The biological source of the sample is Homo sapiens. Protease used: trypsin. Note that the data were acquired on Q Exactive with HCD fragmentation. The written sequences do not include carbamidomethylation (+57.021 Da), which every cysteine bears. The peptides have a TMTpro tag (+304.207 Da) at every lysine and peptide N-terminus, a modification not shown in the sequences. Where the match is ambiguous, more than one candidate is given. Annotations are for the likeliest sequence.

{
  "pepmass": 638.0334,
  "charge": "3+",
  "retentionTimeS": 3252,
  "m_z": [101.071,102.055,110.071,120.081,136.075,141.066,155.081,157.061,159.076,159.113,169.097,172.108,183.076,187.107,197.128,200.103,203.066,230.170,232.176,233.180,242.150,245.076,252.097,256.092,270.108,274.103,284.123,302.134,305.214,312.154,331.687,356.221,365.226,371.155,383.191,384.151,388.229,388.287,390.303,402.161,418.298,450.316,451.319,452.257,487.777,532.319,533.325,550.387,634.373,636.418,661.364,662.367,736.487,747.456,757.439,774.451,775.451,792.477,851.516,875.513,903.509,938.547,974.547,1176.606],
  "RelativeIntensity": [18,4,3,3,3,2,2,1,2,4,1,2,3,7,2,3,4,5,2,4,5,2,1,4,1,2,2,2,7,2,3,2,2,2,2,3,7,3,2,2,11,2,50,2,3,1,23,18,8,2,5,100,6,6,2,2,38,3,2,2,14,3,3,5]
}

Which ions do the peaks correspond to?
immonium Q = 101.071 | immonium E = 102.055 | internal-AS-H2O = 141.066 | internal-AS = 159.076 | internal-VS-CO = 159.113 | internal-VS-H2O = 169.097 | internal-QA-CO = 172.108 | internal-VS = 187.107 | internal-QA = 200.103 | internal-SD = 203.066 | internal-LQ = 242.150 | internal-DE = 245.076 | internal-ASD-H2O = 256.092 | internal-ASD = 274.103 | internal-SDV-H2O = 284.123 | internal-SDV = 302.134 | cleaved tag = 305.214 | a_1 = 390.303 | internal-QASD = 402.161 | b_1 = 418.298 | y_1 = 451.319 | b_2 = 533.325 | y_2 = 550.387 | a_3 = 634.373 | b_3 = 662.367 | y_4 = 736.487 | a_4 = 747.456 | b_4-H2O = 757.439 | b_4 = 775.451 | y_5 = 851.516 | a_5 = 875.513 | b_5 = 903.509 | y_6 = 938.547 | b_6 = 974.547 | b_8 = 1176.606

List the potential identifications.
LDELQASDVSVK (confident, 99%)

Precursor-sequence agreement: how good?
Theoretical m/z 638.0343; mass error -1.4 ppm.